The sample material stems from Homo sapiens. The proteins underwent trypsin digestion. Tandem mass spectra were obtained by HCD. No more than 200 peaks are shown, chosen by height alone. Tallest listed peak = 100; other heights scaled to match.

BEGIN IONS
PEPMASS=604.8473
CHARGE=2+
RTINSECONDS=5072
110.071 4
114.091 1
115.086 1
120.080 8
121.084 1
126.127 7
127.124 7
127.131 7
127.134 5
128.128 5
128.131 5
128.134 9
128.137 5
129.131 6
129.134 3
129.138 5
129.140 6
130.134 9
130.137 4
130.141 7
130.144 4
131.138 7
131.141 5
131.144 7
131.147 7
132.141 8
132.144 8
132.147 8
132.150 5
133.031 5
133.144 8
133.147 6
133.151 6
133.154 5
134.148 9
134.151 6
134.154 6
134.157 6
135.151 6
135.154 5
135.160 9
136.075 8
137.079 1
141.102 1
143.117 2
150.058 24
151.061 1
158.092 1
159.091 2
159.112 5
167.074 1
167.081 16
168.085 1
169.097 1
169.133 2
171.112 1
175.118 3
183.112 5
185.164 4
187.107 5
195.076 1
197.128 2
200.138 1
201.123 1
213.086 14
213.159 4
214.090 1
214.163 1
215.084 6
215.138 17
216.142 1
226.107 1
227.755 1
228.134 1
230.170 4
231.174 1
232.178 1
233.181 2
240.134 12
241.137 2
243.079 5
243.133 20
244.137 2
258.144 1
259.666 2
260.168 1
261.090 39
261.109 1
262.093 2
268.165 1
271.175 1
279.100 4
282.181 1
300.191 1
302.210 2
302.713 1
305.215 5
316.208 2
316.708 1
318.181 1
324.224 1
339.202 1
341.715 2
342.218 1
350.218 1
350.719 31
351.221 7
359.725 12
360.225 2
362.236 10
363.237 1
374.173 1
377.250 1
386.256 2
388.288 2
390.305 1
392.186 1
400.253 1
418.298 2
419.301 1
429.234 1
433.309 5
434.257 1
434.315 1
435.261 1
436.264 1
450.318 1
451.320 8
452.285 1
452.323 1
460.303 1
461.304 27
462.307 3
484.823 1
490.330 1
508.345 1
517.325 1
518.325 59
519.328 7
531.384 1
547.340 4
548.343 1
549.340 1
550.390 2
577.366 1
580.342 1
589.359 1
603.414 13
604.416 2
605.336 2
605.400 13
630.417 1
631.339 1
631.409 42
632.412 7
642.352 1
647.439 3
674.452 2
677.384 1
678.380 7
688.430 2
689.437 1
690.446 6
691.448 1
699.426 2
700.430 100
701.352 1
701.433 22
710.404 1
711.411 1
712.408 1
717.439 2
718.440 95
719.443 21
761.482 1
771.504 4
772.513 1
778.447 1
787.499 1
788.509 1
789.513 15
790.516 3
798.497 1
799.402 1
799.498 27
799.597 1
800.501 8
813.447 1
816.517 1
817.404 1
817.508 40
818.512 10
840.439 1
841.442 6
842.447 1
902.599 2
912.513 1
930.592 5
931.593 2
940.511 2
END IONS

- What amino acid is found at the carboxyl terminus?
  M (methionine).

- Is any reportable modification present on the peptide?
  Yes, report a TMTpro tag on the N-terminus.

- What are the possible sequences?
  (tmtpro)-GVGISVLEM (very strong, 99%)

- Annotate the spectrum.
  b5-H2O+ 700.430; b5+ 718.440; b3+ 518.325; b4+ 631.409; b6+ 817.508; y2-H2O+ 261.090; b6-H2O+ 799.498; b2+ 461.304; y1+ 150.058; b5-H2O+ 13C 701.433; b5+ 13C 719.443; internal-LE 243.133; internal-LE-CO 215.138; a6+ 789.513; a4+ 603.414; internal-GIS-H2O 240.134; b6+ 13C 818.512; b1+ 362.236; reporter ion 128.134; reporter ion 130.134; reporter ion 135.160; reporter ion 134.148; reporter ion 133.144; reporter ion 132.141; reporter ion 132.147; reporter ion 132.144; b6-H2O+ 13C 800.501; reporter ion 130.141; reporter ion 131.144; b3+ 13C 519.328; reporter ion 127.124; reporter ion 127.131; b4+ 13C 632.412; reporter ion 126.127; reporter ion 131.147; reporter ion 131.138; reporter ion 134.151; reporter ion 129.140; reporter ion 134.154; reporter ion 129.131; a5+ 690.446; reporter ion 133.151; reporter ion 133.147; reporter ion 135.151; reporter ion 134.157; internal-SV-CO 159.112; reporter ion 133.154; reporter ion 127.134; reporter ion 129.138; reporter ion 131.141; b7+ 930.592; a2+ 433.309; internal-IS-H2O 183.112; reporter ion 128.128; reporter ion 132.150; intact tag 305.215; reporter ion 128.137; reporter ion 128.131; reporter ion 135.154; internal-SV 187.107; reporter ion 130.144; internal-VL-CO 185.164; y2+ 279.100; internal-VL 213.159; reporter ion 130.137; reporter ion 129.134; a6+ 13C 790.516; b2+ 13C 462.307; a4+ 13C 604.416; y2-H2O+ 13C 262.093; internal-LE 13C 244.137; internal-GI-CO 143.117; b7+ 13C 931.593; internal-GIS-H2O 13C 241.137; a7+ 902.599; a5+ 13C 691.448; internal-LE-CO 13C 216.142; internal-IS 201.123; internal-GIS 258.144; y3+ 392.186; internal-ISV 300.191; y3-H2O+ 374.173; a3+ 490.330; internal-SV-H2O 169.097; a2+ 13C 434.315; y1+ 13C 151.061; internal-GI 171.112; internal-ISV-H2O 282.181; b1+ 13C 363.237; internal-VL 13C 214.163; internal-SVLE 429.234

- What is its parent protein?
  Phosphoserine aminotransferase (PSAT1, Q9Y617), residues 34 to 42.

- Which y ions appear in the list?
  y1, y2 and y3.